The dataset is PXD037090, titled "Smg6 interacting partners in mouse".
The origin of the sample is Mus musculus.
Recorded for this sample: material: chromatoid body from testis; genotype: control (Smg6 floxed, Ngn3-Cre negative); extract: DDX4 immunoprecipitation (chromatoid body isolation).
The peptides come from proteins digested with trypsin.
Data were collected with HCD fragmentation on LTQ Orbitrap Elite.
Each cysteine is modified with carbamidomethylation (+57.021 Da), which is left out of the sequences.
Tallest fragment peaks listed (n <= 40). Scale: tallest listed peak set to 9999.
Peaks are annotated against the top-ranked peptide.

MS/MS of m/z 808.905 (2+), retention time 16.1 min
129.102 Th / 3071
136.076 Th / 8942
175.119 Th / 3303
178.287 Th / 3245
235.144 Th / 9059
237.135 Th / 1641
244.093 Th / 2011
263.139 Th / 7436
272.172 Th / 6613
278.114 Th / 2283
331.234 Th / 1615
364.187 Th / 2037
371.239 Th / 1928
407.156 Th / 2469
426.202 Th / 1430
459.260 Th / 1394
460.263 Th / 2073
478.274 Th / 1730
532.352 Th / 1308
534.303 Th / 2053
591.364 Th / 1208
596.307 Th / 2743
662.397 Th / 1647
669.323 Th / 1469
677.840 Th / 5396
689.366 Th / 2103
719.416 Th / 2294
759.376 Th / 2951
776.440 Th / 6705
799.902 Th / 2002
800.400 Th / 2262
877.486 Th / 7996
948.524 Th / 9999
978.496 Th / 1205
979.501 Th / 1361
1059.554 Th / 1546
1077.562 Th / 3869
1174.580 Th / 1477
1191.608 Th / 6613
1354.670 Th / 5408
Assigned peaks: 175.119 -> y1 +R, 272.172 -> y2 +P, 371.239 -> y3 +V, 534.303 -> y4 +Y, 662.397 -> y5 +K, 719.416 -> y6 +G, 776.440 -> y7 +G, 877.486 -> y8 +T, 948.524 -> y9 +A, 1077.562 -> y10 +E, 1191.608 -> y11 +N, 596.307 -> y11^2+, 1354.670 -> y12 +Y, 677.840 -> y12^2+, 759.376 -> y13^2+ +Y, 263.139 -> b2 +VY, 426.202 -> b3 +Y, 1059.554 -> y10-H2O, 1174.580 -> y11-NH3, 669.323 -> y12-NH3^2+, 235.144 -> a2, 799.902 -> precursor-H2O^2+, 244.093 -> NE internal, 278.114 -> YN internal, 407.156 -> YNE internal, 136.076 -> imm Y, 800.400 -> precursor-H2O^2+ iso1
Best hit: VYYNEATGGKYVPR [99%]
Elemental formula: C74H109N19O22 | Calculated monoisotopic mass: 1615.7995 Da | Explained intensity: 82% | Backbone bonds with an ion: 13 of 13 | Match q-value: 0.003 | Observed mass: 1615.795 Da | Cleavage: one end was not made by the enzyme | Order not fixed by the main ion series: none